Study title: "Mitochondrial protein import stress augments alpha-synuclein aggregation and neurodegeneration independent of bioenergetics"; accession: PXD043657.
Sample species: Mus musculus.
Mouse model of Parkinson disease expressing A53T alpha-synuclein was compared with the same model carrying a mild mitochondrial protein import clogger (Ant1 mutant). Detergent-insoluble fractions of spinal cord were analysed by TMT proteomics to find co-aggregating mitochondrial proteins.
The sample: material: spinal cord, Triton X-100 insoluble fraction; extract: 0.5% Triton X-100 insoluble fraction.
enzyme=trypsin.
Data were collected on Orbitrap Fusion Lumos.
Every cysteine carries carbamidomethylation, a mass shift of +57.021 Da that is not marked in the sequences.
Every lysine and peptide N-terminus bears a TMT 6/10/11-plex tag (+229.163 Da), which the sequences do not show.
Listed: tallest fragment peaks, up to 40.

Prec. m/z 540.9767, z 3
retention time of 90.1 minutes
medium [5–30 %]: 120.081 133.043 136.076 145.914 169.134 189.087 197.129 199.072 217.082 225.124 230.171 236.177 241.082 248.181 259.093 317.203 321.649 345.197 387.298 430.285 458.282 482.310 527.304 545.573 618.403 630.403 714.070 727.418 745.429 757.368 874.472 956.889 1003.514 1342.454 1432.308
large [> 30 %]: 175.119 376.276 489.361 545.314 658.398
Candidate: DISISEEEIK
Confidence: firm
Mods: only the fixed ones; Mass error: +3.6 ppm; Cleavages seen: 9 of 9; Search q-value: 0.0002; From protein: Protein piccolo (Pclo, Q9QYX7); Precursor neutral mass: 1619.908 Da; Order taken from the database: none
Peak identities: int SE-CO 189.087, int SE-H2O 199.072, int SE 217.082, tag ion 230.171, int EE-H2O 241.082, int EE 259.093, a1 317.203, b1 345.197, y1 376.276, a2 430.285, b2 458.282, y2 489.361, b3-H2O 527.304, b3 545.314, y3 618.403, a4 630.403, b4 658.398, b5-H2O 727.418, b5 745.429, b6 874.472, b7 1003.514